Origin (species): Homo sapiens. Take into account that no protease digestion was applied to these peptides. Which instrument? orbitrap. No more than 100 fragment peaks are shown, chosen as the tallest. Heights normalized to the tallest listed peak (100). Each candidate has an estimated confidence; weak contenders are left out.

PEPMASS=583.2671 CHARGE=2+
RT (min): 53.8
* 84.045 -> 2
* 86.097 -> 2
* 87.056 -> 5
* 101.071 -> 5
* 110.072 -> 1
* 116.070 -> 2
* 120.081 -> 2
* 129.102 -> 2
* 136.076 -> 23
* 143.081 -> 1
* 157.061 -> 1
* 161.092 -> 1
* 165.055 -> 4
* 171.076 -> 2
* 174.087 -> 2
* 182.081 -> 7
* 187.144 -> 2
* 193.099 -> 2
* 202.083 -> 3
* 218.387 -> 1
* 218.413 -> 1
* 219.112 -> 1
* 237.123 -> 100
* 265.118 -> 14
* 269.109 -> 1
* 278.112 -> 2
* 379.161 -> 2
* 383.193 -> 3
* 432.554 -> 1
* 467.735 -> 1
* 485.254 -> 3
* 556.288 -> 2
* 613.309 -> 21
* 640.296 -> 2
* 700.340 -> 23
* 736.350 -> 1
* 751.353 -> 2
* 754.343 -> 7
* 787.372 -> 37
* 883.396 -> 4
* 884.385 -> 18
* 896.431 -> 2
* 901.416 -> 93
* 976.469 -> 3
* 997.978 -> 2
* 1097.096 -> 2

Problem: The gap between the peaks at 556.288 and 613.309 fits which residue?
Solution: The spacing of 57.021 matches glycine (G), whose residue mass is 57.021.

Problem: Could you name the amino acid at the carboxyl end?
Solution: F, that is, phenylalanine.

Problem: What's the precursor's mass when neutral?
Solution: 1164.520 Da. Working: subtract the proton mass 1.00728 from the m/z, then multiply by 2.

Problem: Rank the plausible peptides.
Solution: TYNSSGAYRF [confident]

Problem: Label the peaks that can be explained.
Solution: y3+ 485.254, y4+ 556.288, y5+ 613.309, y6+ 700.340, y7+ 787.372, y8+ 901.416, b2+ 265.118, b3+ 379.161, y8-NH3+ 884.385, a2+ 237.123, internal NS-CO 174.087, internal NS 202.083, internal YN 278.112, N immonium 87.056, F immonium 120.081, Y immonium 136.076

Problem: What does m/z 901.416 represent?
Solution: mz=901.416; ion=y8+; description=the last 8 residues (NSSGAYRF), charge 1+

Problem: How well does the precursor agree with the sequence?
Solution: The theoretical value, m/z 583.2673, yields a relative error of -0.3 ppm.

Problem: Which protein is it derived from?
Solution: Unconventional myosin-X (MYO10, Q9HD67), residues 1127 to 1136.

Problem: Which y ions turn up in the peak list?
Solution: y3, y4, y5, y6, y7 and y8.